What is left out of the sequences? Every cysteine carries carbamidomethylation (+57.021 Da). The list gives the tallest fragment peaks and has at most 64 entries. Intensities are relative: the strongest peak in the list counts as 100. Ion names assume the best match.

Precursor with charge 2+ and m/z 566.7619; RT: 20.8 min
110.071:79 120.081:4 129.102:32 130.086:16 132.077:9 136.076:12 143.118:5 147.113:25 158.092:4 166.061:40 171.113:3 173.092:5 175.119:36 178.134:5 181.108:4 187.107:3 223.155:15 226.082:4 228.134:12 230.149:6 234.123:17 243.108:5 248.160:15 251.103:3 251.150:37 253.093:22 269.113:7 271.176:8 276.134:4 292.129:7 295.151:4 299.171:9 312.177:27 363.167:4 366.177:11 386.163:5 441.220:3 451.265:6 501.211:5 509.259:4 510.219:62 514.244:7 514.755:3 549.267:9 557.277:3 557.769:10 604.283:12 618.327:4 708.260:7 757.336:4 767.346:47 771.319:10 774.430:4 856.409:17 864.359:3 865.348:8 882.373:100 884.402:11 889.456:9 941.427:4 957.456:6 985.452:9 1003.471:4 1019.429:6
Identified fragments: 110.07 is immonium H, 136.08 is immonium Y, 158.09 is y1-NH3, 175.12 is y1, 223.16 is a2, 251.15 is b2, 253.09 is internal HD, 295.15 is y2-NH3, 312.18 is y2, 366.18 is b3, 441.22 is y3, 501.21 is y7-H2O 2+, 510.22 is y7 2+, 604.28 is y4, 767.35 is y5, 864.36 is y6-H2O, 865.35 is y6-NH3, 882.37 is y6, 1019.43 is y7
Ranked matches:
* IHDYYEHR 0.99
Formula: C51H69N15O15 | Theoretical neutral mass: 1131.5098 Da | Error: -0.4 ppm | Cleavages seen: 7 of 7 | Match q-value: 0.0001

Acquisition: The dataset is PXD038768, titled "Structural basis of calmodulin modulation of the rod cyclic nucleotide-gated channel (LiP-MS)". Organism(s): Bos taurus. Sample conditions: material: rod outer segment membranes. For digestion, trypsin was used. Tandem mass spectra were obtained on Orbitrap Exploris 480 by means of HCD fragmentation.